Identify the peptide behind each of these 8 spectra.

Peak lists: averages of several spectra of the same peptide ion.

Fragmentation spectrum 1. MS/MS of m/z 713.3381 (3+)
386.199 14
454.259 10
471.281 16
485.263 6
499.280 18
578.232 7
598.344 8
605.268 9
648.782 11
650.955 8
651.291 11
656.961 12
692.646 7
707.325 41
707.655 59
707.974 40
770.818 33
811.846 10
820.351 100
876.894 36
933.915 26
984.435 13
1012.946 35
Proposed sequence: LGTNIVDESHDQDTTDLHK
Assignment confidence: very likely
Alternative assignments: none
Mods: none
Fragment annotation: 820.351 = y14++, 707.655 = precursor-NH3+++, 707.325 = precursor-H2O+++, 876.894 = y15++, 1012.946 = y18++, 770.818 = y13++, 933.915 = y16++, 499.280 = b5, 471.281 = a5, 386.199 = b4, 984.435 = y17++, 648.782 = y11++, 811.846 = y14-NH3++, 605.268 = y10++, 598.344 = b6

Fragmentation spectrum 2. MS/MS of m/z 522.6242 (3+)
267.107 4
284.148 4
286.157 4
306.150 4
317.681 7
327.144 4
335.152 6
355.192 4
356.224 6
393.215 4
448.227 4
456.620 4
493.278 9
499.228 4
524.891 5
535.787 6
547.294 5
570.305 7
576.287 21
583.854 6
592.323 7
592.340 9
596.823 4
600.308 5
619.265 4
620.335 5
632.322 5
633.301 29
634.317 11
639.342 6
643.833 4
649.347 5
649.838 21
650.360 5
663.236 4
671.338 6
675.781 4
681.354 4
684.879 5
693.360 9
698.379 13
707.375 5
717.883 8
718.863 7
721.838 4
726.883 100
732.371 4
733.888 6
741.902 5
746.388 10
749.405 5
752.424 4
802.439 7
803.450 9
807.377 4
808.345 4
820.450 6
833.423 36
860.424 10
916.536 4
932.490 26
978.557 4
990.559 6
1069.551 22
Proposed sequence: LGVNLHVSLGQLC[Carbamidomethyl]R
Assignment confidence: near certain
Alternative assignments: none
Mods: carbamidomethylation on C13
Fragment annotation: 726.883 = y13++, 833.423 = y7, 633.301 = y5, 932.490 = y8, 1069.551 = y9, 576.287 = y4, 698.379 = y12++, 746.388 = y6, 803.450 = b8-NH3, 717.883 = y13-H2O++, 802.439 = b8-H2O, 317.681 = b6++, 335.152 = y2, 820.450 = b8, 990.559 = b10, 448.227 = y3, 916.536 = b9-NH3

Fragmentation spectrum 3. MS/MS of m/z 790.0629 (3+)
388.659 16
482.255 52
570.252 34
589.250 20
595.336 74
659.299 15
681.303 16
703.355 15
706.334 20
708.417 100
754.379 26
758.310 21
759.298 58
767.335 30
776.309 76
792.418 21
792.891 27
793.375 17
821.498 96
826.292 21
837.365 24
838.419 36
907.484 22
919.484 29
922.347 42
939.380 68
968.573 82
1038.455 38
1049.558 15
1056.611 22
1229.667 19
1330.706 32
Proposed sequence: LSDSNMQYVTSSSFLLLTYAK
Assignment confidence: very likely
Alternative assignments: none
Mods: none
Fragment annotation: 708.417 = y6, 821.498 = y7, 968.573 = y8, 776.309 = b7, 595.336 = y5, 939.380 = b8, 759.298 = b7-NH3, 482.255 = y4, 922.347 = b8-NH3, 1038.455 = b9, 1330.706 = y12, 758.310 = b7-H2O, 1229.667 = y11

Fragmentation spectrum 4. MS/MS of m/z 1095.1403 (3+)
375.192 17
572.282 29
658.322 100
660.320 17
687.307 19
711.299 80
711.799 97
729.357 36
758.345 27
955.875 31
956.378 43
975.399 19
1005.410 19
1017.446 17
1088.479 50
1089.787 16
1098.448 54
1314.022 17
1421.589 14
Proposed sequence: LSEEIDAGC[Carbamidomethyl]IWVNC[Carbamidomethyl]SQPC[Carbamidomethyl]FC[Carbamidomethyl]QAPWGGNK
Assignment confidence: very likely
Alternative assignments: none
Mods: carbamidomethylation on C9, carbamidomethylation on C14, carbamidomethylation on C18 and carbamidomethylation on C20
Protein match: Aminoaldehyde dehydrogenase 1a (AMADH1A, C0P9J6)
Fragment annotation: 658.322 = y6, 711.799 = y12++ 13C, 711.299 = y12++, 1098.448 = y18++, 1088.479 = b10, 956.378 = y16++ 13C, 729.357 = y7, 955.875 = y16++, 572.282 = b5, 758.345 = b7, 975.399 = b9, 1005.410 = y17++, 687.307 = b6, 1017.446 = y9, 375.192 = y4, 1421.589 = y12

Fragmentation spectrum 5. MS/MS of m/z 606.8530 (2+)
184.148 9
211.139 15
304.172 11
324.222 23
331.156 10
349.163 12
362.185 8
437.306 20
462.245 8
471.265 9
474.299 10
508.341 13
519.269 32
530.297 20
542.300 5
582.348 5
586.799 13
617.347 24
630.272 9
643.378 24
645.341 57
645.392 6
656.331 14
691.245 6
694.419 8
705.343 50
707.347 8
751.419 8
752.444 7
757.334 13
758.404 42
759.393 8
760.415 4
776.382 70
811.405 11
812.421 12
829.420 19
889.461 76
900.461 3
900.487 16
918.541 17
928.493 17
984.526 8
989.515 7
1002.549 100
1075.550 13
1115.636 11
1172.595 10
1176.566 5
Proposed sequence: PILLAWGISDK
Assignment confidence: near certain
Alternative assignments: none
Mods: none
Fragment annotation: 1002.549 = y9, 889.461 = y8, 776.382 = y7, 705.343 = y6, 519.269 = y5, 324.222 = b3, 437.306 = b4, 211.139 = b2, 508.341 = b5, 349.163 = y3, 1115.636 = y10, 331.156 = y3-H2O, 694.419 = b6, 462.245 = y4, 984.526 = y9-H2O

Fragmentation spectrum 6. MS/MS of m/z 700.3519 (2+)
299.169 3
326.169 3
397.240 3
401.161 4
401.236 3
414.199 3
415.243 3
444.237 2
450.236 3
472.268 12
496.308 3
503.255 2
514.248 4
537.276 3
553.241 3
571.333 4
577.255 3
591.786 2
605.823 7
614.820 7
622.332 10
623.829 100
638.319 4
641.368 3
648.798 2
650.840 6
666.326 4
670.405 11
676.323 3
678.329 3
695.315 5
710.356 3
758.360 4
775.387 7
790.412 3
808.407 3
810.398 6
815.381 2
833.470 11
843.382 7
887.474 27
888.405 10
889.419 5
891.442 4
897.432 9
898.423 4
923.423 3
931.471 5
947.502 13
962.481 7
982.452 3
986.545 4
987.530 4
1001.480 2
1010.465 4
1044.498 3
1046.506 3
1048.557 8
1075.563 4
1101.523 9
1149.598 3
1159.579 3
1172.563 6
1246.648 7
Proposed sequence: NLAGFSTATSQFR
Assignment confidence: very likely
Alternative assignments: none
Mods: none
Fragment annotation: 1101.523 = y10, 897.432 = y8, 810.398 = y7, 1172.563 = y11, 898.423 = y8 13C, 638.319 = y5, 514.248 = y9-NH3++, 299.169 = b3, 537.276 = y4, 450.236 = y3, 1044.498 = y9, 503.255 = b5

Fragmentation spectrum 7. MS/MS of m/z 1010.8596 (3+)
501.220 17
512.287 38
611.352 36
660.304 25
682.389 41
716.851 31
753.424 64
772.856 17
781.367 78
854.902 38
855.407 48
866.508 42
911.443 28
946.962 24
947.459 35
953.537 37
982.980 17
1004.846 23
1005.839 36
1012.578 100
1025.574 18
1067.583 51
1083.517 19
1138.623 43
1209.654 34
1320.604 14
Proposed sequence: NSIDAVSDRDFVLEFLAANSIAAVHLSR
Assignment confidence: near certain
Alternative assignments: none
Mods: none
Fragment annotation: 781.367 = b14++, 753.424 = y7, 1067.583 = y10, 855.407 = b15++ 13C, 1138.623 = y11, 866.508 = y8, 682.389 = y6, 854.902 = b15++, 512.287 = y4, 953.537 = y9, 611.352 = y5, 947.459 = b17++ 13C, 1209.654 = y12, 716.851 = b13++, 911.443 = b16++, 660.304 = b12++, 946.962 = b17++, 1004.846 = precursor-H2O+++, 772.856 = b14-NH3++, 501.220 = b5

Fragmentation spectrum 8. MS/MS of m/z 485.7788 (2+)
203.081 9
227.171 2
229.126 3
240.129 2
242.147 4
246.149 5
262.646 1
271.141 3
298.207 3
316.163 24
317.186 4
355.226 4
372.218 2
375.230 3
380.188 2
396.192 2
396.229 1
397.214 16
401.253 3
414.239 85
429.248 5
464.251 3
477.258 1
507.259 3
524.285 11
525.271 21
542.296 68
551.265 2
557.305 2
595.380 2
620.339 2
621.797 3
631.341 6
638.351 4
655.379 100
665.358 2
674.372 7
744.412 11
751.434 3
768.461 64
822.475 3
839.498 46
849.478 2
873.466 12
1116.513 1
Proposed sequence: MALLQPAAR
Assignment confidence: near certain
Alternative assignments: none
Mods: none
Fragment annotation: 655.379 = y6, 414.239 = y4, 542.296 = y5, 768.461 = y7, 839.498 = y8, 316.163 = b3, 525.271 = y5-NH3, 397.214 = y4-NH3, 203.081 = b2, 429.248 = b4, 246.149 = y2, 355.226 = internal LLQ, 638.351 = y6-NH3, 242.147 = internal LQ, 317.186 = y3, 298.207 = internal ALL, 751.434 = y7-NH3, 822.475 = y8-NH3, 401.253 = a4, 229.126 = y2-NH3, 240.129 = internal PAA, 227.171 = internal LL, 557.305 = b5, 396.229 = y4-H2O, 477.258 = precursor-NH3++

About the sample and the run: The specimen is from Zea mays. Spectra were acquired by CID fragmentation.